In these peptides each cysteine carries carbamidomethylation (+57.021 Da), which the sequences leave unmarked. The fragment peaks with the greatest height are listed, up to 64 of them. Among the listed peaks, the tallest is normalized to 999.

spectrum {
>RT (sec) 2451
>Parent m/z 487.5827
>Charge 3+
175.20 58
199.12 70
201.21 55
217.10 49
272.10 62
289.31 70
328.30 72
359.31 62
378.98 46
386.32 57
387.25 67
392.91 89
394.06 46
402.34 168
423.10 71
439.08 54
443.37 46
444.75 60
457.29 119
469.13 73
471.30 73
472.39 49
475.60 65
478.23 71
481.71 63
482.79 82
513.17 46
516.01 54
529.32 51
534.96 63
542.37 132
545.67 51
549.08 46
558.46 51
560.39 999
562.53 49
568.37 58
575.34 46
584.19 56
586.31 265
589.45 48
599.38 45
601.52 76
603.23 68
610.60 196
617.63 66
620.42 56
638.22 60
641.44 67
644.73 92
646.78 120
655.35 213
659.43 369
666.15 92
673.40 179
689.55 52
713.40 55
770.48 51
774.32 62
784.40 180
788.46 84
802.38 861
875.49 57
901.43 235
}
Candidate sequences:
1. KAADAESEVASLNR (99%)
PTMs: none
Chemical formula: C59H101N19O24
Calculated mass: 1459.7267 Da
Matched intensity: 60%
Cleavages seen: 8 of 13
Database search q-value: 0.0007
Protein match: Tropomyosin beta chain isoform X1 (TPM2, A0ABM5FUY5)
Residues: 77-90
Organism: Pogona vitticeps
Precursor neutral mass: 1459.726 Da
Residues the ladder does not order: K1-A5, A10-S11
Interpreted peaks: 175.20 (y1) | 289.31 (y2) | 392.91 (b8-H2O++) | 402.34 (y3) | 457.29 (b5) | 471.30 (y4-H2O) | 542.37 (y5-H2O) | 560.39 (y5) | 568.37 (b6-H2O) | 586.31 (b6) | 641.44 (y6-H2O) | 655.35 (b7-H2O) | 659.43 (y6) | 673.40 (b7) | 784.40 (b8-H2O) | 788.46 (y7) | 802.38 (b8) | 875.49 (y8) | 901.43 (b9)

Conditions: Taxonomy: Pogona vitticeps. Enzymatic digestion was performed using trypsin. What were the spectra measured on? Orbitrap Fusion Lumos. The fragment scans are low resolution (about ±0.5 m/z).